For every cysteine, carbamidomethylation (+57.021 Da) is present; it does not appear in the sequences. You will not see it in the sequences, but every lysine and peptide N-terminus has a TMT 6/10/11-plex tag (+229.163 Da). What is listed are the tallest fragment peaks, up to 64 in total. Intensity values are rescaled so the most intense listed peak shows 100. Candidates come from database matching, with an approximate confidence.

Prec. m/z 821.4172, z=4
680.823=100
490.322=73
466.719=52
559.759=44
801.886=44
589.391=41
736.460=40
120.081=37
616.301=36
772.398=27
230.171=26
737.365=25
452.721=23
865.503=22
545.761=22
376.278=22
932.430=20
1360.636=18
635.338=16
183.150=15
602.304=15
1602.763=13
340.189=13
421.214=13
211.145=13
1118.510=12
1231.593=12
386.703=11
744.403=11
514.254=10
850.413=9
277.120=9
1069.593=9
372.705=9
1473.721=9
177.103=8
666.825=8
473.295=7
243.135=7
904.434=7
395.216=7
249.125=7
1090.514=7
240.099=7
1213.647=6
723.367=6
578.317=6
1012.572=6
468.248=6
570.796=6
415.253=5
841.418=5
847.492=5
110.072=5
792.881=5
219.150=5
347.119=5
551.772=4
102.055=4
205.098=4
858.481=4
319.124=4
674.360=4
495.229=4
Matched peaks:
  376.278 y1
  490.322 y2
  589.391 y3
  736.460 y4
  865.503 y5
  1012.572 y6
  1069.593 y7
  1213.647 y9
  415.253 b2
  578.317 b3
  635.338 b4
  772.398 b5
  386.703 b5²⁺
  932.430 b6
  466.719 b6²⁺
  1118.510 b7
  559.759 b7²⁺
  1231.593 b8
  616.301 b8²⁺
  1360.636 b9
  680.823 b9²⁺
  1473.721 b10
  737.365 b10²⁺
  1602.763 b11
  801.886 b11²⁺
  850.413 b12²⁺
  473.295 y2-NH3
  847.492 y5-H2O
  792.881 b11-H2O²⁺
  744.403 a5
  904.434 a6
  1090.514 a7
  177.103 GF-CO internal
  183.150 PL-CO internal
  205.098 GF internal
  211.145 PL internal
  243.135 IE internal
  249.125 FE-CO internal
  277.120 FE internal
  319.124 CW-CO internal
  340.189 IEP internal
  347.119 CW internal
  468.248 PLEQ internal
  102.055 immonium E
  110.072 immonium H
  120.081 immonium F
  230.171 cleaved tag
First choice: GQYGHCWIEIEPLEQGSGFEFVNK, probability 99%
Modified residues: only the fixed ones
Molecular formula: C144[13C]8H222N34[15N]2O43S
Explained intensity: 85%
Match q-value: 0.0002
From protein: Elongation factor G (fusA, B8G1W3)
Location: 503-526
Organism: Desulfitobacterium hafniense
Neutral mass: 3281.640 Da
Order taken from the database: G1-Q2, L13-Q15, G16-S17

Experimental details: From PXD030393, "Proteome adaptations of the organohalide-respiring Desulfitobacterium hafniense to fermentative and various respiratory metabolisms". The origin of the sample is Desulfitobacterium hafniense DCB-2. Recorded for this sample: strain: DCB-2; material: cells; extract: OFF-Gel peptide fraction; fraction: 02. Digestion was done with trypsin. These are HCD spectra acquired on Orbitrap Fusion Lumos.